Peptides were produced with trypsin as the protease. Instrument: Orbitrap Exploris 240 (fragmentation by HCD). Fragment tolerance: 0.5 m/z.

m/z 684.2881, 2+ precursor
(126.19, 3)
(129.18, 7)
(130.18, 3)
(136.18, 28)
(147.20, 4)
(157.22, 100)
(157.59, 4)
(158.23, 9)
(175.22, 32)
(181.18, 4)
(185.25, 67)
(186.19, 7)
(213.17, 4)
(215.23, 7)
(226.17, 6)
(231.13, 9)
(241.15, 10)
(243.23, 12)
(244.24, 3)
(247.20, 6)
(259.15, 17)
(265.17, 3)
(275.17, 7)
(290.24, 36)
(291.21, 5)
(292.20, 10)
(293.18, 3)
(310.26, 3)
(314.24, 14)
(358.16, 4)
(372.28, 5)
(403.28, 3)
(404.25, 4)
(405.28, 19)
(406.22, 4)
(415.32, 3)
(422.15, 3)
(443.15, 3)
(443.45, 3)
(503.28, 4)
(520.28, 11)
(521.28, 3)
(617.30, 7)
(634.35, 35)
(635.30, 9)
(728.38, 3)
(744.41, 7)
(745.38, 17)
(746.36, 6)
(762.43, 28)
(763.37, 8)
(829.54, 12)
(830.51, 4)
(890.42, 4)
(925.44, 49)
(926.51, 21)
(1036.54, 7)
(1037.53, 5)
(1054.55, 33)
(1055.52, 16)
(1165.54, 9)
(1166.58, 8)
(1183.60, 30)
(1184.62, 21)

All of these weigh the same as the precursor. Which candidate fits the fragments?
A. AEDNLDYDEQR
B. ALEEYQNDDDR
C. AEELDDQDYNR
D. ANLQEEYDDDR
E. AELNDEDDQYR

The answer is B.

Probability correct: 0.99
Fragment annotation:
157.22 a2 or y1-H2O
185.25 b2
925.44 y7
290.24 y2
634.35 y5
1054.55 y8
175.22 y1
1183.60 y9
762.43 y6
136.18 imm. Y
926.51 y7 isotope
1184.62 y9 isotope
405.28 y3
745.38 y6-NH3
1055.52 y8 isotope
314.24 b3
520.28 y4
1165.54 y9-H2O or a10
635.30 y5 isotope
763.37 y6 isotope
617.30 y5-NH3
744.41 y6-H2O
1036.54 y8-H2O
746.36 y6-NH3 isotope
406.22 y3 isotope
503.28 y4-NH3
443.45 b4
521.28 y4 isotope
415.32 a4